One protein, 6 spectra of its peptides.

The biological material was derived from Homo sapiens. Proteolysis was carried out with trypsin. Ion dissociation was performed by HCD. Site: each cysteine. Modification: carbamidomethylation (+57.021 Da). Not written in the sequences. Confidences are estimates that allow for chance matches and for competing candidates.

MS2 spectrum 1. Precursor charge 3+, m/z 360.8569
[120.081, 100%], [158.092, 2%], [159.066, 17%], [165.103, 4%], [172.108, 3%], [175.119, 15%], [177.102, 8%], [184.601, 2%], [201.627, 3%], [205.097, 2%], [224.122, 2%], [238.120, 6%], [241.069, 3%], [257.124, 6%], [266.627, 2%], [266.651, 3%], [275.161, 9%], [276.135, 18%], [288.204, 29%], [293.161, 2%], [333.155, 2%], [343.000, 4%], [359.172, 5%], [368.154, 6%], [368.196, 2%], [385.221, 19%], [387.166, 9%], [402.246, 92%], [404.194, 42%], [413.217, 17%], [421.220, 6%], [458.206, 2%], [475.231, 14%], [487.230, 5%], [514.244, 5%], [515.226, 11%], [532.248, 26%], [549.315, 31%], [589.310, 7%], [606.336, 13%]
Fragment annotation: 120.08 = immonium F; 158.09 = y1-NH3; 175.12 = y1; 177.10 = int(GF-CO); 201.63 = y3(2+); 205.10 = int(GF); 257.12 = int(QQ); 266.65 = y4-NH3(2+); 275.16 = y4(2+); 276.14 = b2; 288.20 = y2; 385.22 = y3-NH3; 387.17 = b3-NH3; 402.25 = y3; 404.19 = b3; 458.21 = b4-NH3; 475.23 = b4; 514.24 = b5-H2O; 515.23 = b5-NH3; 532.25 = b5; 549.32 = y4; 589.31 = y5-NH3; 606.34 = y5
Sequence: FQQAGFNLR
Match confidence: very strong

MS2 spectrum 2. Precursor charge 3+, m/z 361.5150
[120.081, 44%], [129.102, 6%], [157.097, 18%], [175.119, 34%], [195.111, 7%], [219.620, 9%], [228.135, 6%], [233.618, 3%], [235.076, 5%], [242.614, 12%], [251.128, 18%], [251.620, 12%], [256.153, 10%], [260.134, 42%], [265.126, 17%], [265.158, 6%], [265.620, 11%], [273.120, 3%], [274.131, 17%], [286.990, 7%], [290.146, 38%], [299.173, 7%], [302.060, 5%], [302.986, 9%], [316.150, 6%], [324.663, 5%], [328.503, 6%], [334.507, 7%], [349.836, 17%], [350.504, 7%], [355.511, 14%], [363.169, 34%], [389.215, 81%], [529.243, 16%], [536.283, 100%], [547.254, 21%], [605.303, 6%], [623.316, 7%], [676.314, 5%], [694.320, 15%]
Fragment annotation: 120.08 = immonium F; 175.12 = y1; 195.11 = y3(2+); 235.08 = int(SM(+15.99)); 260.13 = y4-NH3(2+); 265.13 = b5-H2O(2+); 265.62 = b5-NH3(2+); 273.12 = y2-NH3; 274.13 = b5(2+); 290.15 = y2; 299.17 = b3-CH4SO; 355.51 = precursor-H2O(3+); 363.17 = b3; 389.22 = y3; 529.24 = b5-H2O; 536.28 = y4; 547.25 = b5; 605.30 = y5-H2O; 623.32 = y5; 676.31 = b6-H2O; 694.32 = b6
Sequence: KSM(+15.99)PSFVDR
Match confidence: very strong

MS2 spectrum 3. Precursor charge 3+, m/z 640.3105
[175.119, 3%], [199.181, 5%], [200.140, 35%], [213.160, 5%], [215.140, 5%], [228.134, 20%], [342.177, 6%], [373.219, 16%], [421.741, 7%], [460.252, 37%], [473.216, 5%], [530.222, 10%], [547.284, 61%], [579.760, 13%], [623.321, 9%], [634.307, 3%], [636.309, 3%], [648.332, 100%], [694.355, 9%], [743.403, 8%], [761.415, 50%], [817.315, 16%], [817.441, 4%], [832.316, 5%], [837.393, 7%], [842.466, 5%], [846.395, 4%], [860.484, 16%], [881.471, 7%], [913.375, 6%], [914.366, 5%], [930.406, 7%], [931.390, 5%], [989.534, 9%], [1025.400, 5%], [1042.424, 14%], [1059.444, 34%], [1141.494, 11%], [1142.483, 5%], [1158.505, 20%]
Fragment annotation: 175.12 = y1; 200.14 = a2; 213.16 = int(VL); 215.14 = int(LT); 228.13 = b2; 342.18 = b3; 373.22 = y3; 421.74 = y8-H2O(2+); 460.25 = y4; 473.22 = b4; 547.28 = y5; 634.31 = precursor-H2O(3+); 648.33 = y6; 743.40 = y7-H2O; 761.42 = y7; 817.32 = b7; 837.39 = y15-H2O(2+); 842.47 = y8-H2O; 846.40 = y15(2+); 860.48 = y8; 913.38 = b8-NH3; 930.41 = b8; 989.53 = y9; 1042.42 = b9-NH3; 1059.44 = b9; 1158.51 = b10
Sequence: NINMDNDLEVLTSSPTR
Match confidence: very strong

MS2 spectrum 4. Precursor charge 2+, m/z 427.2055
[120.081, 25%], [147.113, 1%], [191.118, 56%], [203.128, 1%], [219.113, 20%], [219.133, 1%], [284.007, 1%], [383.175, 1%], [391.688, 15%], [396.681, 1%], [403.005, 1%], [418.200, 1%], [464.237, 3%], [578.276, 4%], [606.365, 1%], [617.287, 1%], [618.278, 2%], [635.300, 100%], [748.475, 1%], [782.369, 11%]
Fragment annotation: 120.08 = immonium F; 147.11 = y1; 191.12 = a2; 219.11 = b2; 383.18 = y7-NH3(2+); 391.69 = y7(2+); 418.20 = precursor-H2O(2+); 464.24 = y4; 578.28 = y5; 617.29 = y6-H2O; 618.28 = y6-NH3; 635.30 = y6; 782.37 = y7
Sequence: AFGNSTEK
Match confidence: very strong

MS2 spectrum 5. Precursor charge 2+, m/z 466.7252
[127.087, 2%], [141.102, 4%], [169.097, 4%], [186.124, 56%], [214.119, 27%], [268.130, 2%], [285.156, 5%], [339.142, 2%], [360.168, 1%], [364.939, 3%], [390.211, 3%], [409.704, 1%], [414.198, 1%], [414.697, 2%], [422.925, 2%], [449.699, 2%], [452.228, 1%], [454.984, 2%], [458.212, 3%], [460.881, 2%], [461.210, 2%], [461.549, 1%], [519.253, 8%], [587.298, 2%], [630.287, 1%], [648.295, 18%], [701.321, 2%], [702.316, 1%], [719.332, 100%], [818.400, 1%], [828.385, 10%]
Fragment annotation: 186.12 = a2; 214.12 = b2; 268.13 = b3-NH3; 285.16 = b3; 360.17 = y6(2+); 390.21 = y3; 409.70 = y7(2+); 414.20 = b4; 458.21 = precursor-NH3(2+); 519.25 = y4; 630.29 = y5-H2O; 648.30 = y5; 701.32 = y6-H2O; 719.33 = y6; 818.40 = y7
Sequence: NVAEENTR
Match confidence: very strong

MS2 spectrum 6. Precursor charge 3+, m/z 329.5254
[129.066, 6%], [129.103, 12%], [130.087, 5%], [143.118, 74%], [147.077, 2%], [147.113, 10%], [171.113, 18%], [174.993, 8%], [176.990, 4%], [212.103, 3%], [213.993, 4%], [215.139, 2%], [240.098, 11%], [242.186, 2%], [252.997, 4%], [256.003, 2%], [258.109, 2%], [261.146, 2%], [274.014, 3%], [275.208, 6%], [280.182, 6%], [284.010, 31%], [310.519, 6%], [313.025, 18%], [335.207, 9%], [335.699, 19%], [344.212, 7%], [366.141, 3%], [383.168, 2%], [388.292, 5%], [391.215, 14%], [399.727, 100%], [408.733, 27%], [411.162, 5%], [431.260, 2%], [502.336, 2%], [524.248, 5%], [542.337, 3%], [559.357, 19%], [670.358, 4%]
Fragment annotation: 129.10 = y1-H2O; 130.09 = y1-NH3; 143.12 = a2; 147.11 = y1; 171.11 = b2; 240.10 = int(EQ-H2O); 242.19 = int(LK); 258.11 = int(EQ); 275.21 = y2; 280.18 = y5(2+); 310.52 = y8(3+); 335.70 = y6-NH3(2+); 344.21 = y6(2+); 388.29 = y3; 399.73 = y7-H2O(2+); 408.73 = y7(2+); 502.34 = y4; 559.36 = y5
Sequence: GLEQGNLKK
Match confidence: very strong

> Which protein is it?
Ubiquitin carboxyl-terminal hydrolase 16 (USP16, Q9Y5T5).

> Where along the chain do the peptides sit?
GLEQGNLKK (30-38), AFGNSTEK (326-333), KSMPSFVDR (349-357), NINMDNDLEVLTSSPTR (539-555), FQQAGFNLR (700-708), NVAEENTR (732-739).

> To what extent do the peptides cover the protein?
The peptides include 60 of the 823 residues of the protein (7%).